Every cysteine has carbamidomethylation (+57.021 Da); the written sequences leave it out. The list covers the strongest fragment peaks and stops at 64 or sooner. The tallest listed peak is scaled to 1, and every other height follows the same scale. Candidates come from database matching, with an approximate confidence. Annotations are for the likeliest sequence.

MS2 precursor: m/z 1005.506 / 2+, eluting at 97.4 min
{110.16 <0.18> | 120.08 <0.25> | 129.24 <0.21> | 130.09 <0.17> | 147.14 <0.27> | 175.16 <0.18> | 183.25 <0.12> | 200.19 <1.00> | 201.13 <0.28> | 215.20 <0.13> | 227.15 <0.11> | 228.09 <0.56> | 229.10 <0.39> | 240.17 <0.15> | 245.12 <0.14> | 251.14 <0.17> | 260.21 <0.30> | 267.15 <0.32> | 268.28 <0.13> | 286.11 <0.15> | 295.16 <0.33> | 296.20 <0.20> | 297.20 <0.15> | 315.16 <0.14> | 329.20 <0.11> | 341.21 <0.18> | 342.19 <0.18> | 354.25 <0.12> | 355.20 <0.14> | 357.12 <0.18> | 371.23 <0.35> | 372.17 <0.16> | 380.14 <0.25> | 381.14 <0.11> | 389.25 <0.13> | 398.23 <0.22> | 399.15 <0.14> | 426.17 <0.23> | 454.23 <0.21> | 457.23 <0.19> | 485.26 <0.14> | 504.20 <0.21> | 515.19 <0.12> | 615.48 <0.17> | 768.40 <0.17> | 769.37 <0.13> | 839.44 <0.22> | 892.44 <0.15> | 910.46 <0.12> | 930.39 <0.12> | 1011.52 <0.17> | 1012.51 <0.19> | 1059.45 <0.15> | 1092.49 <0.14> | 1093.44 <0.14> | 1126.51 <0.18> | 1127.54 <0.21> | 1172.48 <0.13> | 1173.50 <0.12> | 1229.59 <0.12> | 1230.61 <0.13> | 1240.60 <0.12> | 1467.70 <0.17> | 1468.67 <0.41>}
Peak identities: H immonium at 110.16 | F immonium at 120.08 | y_1-H2O at 129.24 | y_1 at 147.14 | a_2 at 200.19 | b_2 at 228.09 | y_2 at 260.21 | b_3 at 315.16 | y_3-H2O at 371.23 | y_3 at 389.25 | b_4-H2O at 398.23 | y_4 at 504.20 | y_10++ at 615.48 | y_9 at 1092.49 | y_10 at 1229.59
Putative peptide: NISTYAMHFTNLLDELK [0.99]
Matched intensity: 33%
Bonds covered: 8 of 16
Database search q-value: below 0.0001
Species: Salmonella phage
Neutral mass: 2008.997 Da
Order not fixed by the main ion series: N1-I2, T4-M7, F9-L13

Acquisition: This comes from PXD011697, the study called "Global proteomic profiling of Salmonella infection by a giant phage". Species of origin: Salmonella phage SPN3US. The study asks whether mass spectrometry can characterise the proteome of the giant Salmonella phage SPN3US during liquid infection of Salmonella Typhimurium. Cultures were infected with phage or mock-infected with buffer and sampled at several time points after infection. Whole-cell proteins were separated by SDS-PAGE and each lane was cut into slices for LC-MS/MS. Sample details: material: cells; medium: M9CA medium with glucose. Proteolysis was carried out with trypsin. Instrument for these spectra: Orbitrap Fusion Lumos. Low-resolution MS/MS; allow 0.5 m/z on fragment masses.